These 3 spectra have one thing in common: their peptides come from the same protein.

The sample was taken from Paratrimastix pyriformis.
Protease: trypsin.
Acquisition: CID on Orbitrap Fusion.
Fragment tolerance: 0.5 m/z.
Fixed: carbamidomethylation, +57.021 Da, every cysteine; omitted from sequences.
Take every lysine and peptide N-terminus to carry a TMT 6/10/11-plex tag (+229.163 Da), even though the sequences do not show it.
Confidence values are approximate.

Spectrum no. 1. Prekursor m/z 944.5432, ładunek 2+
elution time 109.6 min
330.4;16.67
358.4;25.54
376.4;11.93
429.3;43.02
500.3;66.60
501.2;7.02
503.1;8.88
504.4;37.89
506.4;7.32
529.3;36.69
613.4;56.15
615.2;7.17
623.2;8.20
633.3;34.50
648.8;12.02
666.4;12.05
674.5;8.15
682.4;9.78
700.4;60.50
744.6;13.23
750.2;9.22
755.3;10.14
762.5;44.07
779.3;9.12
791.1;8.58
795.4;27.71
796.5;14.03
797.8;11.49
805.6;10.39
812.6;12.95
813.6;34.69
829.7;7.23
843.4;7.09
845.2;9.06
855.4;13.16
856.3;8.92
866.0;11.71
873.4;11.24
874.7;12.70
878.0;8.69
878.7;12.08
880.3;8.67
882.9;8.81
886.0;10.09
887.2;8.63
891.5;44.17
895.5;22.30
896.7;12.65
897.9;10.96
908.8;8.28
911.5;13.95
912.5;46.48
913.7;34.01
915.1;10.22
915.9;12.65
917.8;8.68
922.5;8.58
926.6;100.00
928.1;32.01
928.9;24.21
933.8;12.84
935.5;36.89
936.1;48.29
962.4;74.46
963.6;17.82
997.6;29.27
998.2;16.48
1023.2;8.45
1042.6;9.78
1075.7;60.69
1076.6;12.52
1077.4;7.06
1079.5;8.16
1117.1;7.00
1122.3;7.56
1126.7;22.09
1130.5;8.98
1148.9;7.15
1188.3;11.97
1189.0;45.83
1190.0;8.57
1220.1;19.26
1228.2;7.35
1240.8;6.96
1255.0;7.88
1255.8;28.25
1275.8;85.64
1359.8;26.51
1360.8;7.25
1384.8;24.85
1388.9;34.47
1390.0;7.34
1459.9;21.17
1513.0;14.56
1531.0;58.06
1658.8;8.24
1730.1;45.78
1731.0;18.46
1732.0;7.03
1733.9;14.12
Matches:
1. QAALSLIAEEEQK | 99%
Fragment matches: a1 = 330.4 | b1 or y1-H2O = 358.4 | y1 = 376.4 | b2 = 429.3 | b3 = 500.3 | b3 isotope = 501.2 | y2 = 504.4 | b4 = 613.4 | y3 = 633.3 | b5-H2O = 682.4 | b5 = 700.4 | y4 = 762.5 | b6-H2O = 795.4 | b6 = 813.6 | y5 = 891.5 | b7 = 926.6 | p-H2O++ = 935.5 | y6 = 962.4 | y6 isotope = 963.6 | b8 = 997.6 | y7 = 1075.7 | y7 isotope = 1076.6 | b9 = 1126.7 | y8 = 1189.0 | y8 isotope = 1190.0 | b10 = 1255.8 | y9 = 1275.8 | b11 = 1384.8 | y10 = 1388.9 | y10 isotope = 1390.0 | y11 = 1459.9 | b12 or y12-H2O = 1513.0 | y12 = 1531.0

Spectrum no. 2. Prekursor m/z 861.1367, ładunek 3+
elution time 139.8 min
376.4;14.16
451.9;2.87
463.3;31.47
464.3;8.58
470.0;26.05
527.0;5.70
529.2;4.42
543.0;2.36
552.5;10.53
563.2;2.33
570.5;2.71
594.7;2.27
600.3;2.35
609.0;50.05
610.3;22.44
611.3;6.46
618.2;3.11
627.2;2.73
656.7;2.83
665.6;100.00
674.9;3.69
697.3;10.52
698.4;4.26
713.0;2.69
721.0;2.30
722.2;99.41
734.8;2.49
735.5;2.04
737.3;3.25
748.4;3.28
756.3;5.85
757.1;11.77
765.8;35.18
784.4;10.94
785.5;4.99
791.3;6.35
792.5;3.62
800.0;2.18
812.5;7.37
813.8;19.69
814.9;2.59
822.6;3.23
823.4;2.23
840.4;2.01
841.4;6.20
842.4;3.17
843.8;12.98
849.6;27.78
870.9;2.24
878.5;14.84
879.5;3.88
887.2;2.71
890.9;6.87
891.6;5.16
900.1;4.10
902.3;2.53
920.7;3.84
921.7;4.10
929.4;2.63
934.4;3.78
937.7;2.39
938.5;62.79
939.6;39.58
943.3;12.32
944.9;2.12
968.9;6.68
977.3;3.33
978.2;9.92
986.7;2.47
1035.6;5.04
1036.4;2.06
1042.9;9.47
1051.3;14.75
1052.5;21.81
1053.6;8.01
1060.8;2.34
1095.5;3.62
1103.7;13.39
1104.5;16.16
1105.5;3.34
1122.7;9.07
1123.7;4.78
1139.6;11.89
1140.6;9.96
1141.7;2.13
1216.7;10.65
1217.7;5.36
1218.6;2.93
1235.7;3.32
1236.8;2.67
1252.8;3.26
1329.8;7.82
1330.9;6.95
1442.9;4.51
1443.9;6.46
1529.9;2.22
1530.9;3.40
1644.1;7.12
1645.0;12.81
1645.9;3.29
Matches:
1. VAEFDSPQILLSNPGSSFSK | 99%
Fragment matches: y1 = 376.4 | y2 = 463.3 | y2 isotope = 464.3 | y7++ = 470.0 | b3 = 529.2 | b8++ = 552.5 | b9++ = 609.0 | y3 = 610.3 | y3 isotope = 611.3 | b10++ = 665.6 | y4 = 697.3 | y4 isotope = 698.4 | b11++ = 722.2 | b12++ = 765.8 | y5 = 784.4 | y5 isotope = 785.5 | b5 = 791.3 | b5 isotope = 792.5 | b13-H2O++ = 813.8 | b13++ = 822.6 | y6 = 841.4 | y6 isotope = 842.4 | b6 = 878.5 | b6 isotope = 879.5 | y7 = 938.5 | y7 isotope = 939.6 | b16++ = 943.3 | y8-NH3 = 1035.6 | y8-NH3 isotope = 1036.4 | b18-H2O++ = 1051.3 | y8 = 1052.5 | y8 isotope = 1053.6 | b8 or b19++ = 1103.7 | y9-NH3 = 1122.7 | y9-NH3 isotope = 1123.7 | y9 = 1139.6 | y9 isotope = 1140.6 | b9 = 1216.7 | b9 isotope = 1217.7 | y10 = 1252.8 | b10 = 1329.8 | b10 isotope = 1330.9 | b11 = 1442.9 | b12 = 1529.9 | b13 = 1644.1

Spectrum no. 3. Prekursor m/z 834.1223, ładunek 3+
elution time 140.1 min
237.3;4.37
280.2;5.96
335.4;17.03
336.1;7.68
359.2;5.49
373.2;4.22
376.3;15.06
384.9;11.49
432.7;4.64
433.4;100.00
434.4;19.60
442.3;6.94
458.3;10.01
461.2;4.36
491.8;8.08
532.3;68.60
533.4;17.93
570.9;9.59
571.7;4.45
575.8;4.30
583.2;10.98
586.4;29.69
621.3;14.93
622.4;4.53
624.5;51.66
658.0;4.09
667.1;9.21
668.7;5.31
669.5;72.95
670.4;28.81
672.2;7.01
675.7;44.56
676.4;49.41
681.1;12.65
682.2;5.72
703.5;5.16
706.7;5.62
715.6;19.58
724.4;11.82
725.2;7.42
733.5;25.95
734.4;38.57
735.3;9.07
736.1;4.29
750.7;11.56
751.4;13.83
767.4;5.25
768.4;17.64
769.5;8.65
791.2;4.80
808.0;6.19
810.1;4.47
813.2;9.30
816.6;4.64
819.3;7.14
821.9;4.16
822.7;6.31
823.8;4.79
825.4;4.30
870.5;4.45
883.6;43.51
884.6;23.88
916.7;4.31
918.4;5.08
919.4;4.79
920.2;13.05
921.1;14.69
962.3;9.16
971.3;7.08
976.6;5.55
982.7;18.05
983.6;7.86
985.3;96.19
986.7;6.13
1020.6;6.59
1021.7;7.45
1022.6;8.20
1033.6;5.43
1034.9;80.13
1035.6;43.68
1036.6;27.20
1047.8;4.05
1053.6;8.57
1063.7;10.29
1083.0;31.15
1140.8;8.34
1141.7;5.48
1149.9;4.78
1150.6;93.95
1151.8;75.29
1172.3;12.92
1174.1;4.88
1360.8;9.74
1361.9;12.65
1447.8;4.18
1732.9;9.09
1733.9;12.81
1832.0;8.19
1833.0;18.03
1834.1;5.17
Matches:
1. EVYLWDDPLSAVDVHVGK | 99%
Fragment matches: y4++ = 335.4 | b1 = 359.2 | y1 = 376.3 | y5++ = 384.9 | y2 = 433.4 | y2 isotope = 434.4 | y6++ = 442.3 | b2 = 458.3 | y7++ = 491.8 | y3 = 532.3 | y3 isotope = 533.4 | y9++ = 570.9 | b3 = 621.3 | b3 isotope = 622.4 | b8++ = 624.5 | y11-H2O++ = 667.1 | y4 = 669.5 | y4 isotope = 670.4 | y11++ = 676.4 | b9++ = 681.1 | b10-H2O++ = 715.6 | b10++ or y12-H2O++ = 724.4 | y12++ = 733.5 | b4 = 734.4 | b4 isotope = 735.3 | y5 = 768.4 | y5 isotope = 769.5 | y13++ = 791.2 | y6 = 883.6 | y6 isotope = 884.6 | b14++ = 916.7 | y7 = 982.7 | y7 isotope = 983.6 | b15++ = 985.3 | b16++ = 1034.9 | b6 = 1035.6 | b6 isotope = 1036.6 | y8 = 1053.6 | y9 = 1140.8 | y9 isotope = 1141.7 | b7 = 1150.6 | b7 isotope = 1151.8 | b9 = 1360.8 | b10 = 1447.8 | b13 = 1732.9 | b14 = 1832.0

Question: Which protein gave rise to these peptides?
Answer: Multidrug resistance-associated protein (PAPYR_10096, A0ABQ8UDV7).